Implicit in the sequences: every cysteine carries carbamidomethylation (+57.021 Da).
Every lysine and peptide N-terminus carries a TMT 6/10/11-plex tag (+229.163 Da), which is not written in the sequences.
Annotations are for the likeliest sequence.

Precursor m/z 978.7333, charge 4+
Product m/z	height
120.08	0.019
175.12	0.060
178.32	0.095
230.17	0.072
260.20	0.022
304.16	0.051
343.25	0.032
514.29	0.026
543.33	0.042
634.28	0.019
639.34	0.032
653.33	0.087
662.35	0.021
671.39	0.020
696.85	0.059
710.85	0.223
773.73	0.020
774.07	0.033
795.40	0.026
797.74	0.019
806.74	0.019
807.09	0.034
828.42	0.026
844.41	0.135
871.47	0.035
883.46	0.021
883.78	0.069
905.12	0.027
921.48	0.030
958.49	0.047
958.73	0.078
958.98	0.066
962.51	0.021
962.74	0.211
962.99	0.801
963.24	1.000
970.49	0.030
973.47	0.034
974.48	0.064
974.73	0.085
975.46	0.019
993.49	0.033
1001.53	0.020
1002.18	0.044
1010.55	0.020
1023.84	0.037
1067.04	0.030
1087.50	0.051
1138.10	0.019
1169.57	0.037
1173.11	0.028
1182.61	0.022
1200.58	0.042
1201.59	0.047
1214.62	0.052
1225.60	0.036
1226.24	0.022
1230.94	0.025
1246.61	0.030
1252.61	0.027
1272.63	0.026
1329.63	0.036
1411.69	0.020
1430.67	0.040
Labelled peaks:
y1 +R	175.12
y2 +E	304.16
y5 +SNE	634.28
y7 +PL	844.41
y8 +E	973.47
y9 +N	1087.50
y10 +L	1200.58
y11 +E	1329.63
y12 +T	1430.67
y19^2	1173.11
y20^2 +M[Oxidation]	1246.61
b1 +L	343.25
b3 +AE	543.33
b4 +Q	671.39
b6 +AE	871.47
b7^2 +R	514.29
b9^2 +YD	653.33
b10^2 +D	710.85
y20-CH4SO^2	1214.62
b7-NH3	1010.55
precursor-CH4SO^4	962.74
precursor-NH3^4	974.48
cleaved tag	230.17
precursor-CH4SO^4 M+1	962.99
precursor-CH4SO^4 M+2	963.24
precursor-NH3^4 M+1	974.73
y10 M+1	1201.59
Suggested sequence: LAEQAERYDDM[Oxidation]AAAMKNVTELNEPLSNEER
Confidence: more likely than not, 70%
Other candidates: LAEQAERYDDMAAAM[Oxidation]KNVTELNEPLSNEER, less likely, 30%
These differ only in where the modification sits.
Source protein: 14-3-3 protein gamma (YWHAG, P61981)
Protein positions: 13-42
Observed mass: 3910.904 Da

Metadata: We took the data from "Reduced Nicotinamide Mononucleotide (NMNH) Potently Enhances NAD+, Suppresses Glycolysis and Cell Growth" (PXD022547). Taxon: Homo sapiens. Experimental condition: material: cultured cells. Digestion enzyme: trypsin. Recorded with HCD fragmentation (instrument: Orbitrap Fusion Lumos).